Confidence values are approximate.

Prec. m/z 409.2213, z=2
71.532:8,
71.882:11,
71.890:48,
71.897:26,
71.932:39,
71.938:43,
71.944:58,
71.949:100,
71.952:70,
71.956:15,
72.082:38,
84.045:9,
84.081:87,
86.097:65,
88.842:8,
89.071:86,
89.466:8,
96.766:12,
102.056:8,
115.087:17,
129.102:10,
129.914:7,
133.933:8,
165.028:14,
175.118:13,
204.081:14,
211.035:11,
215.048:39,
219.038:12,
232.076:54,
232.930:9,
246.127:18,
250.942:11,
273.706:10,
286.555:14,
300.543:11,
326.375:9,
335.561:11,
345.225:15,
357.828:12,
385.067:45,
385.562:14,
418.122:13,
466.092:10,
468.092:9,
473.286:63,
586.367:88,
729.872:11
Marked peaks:
175.118	y(1) +R
345.225	y(3) +VA
473.286	y(4) +Q
586.367	y(5) +L
232.076	b(2) +AC[Carbamidomethyl]
204.081	a(2)
72.082	imm(V)
84.045	imm(Q-17)
86.097	imm(L/I)
Likeliest peptide: AC[Carbamidomethyl]LQVAR
Reliability: fairly confident
Other candidates: none
Modified residues: carbamidomethylation on C2
Calculated monoisotopic mass: 816.4276 Da
Error: +0.5 ppm
Intensity explained: 27%
Protein: Isoamyl acetate-hydrolyzing esterase 1 homolog (Iah1, Q711G3)
Protein's organism: Rattus norvegicus
Measured neutral mass: 816.428 Da
Order not shown by the fragments: A1-C2, V5-A6

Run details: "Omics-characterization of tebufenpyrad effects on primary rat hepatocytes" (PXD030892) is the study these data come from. The material is from Rattus norvegicus. Conditions of this sample: treatment: vehicle (DMSO); dose: 0 µM (1% DMSO); time: 24 h. Digestion protease: trypsin. Mass spectrometer used: Q Exactive.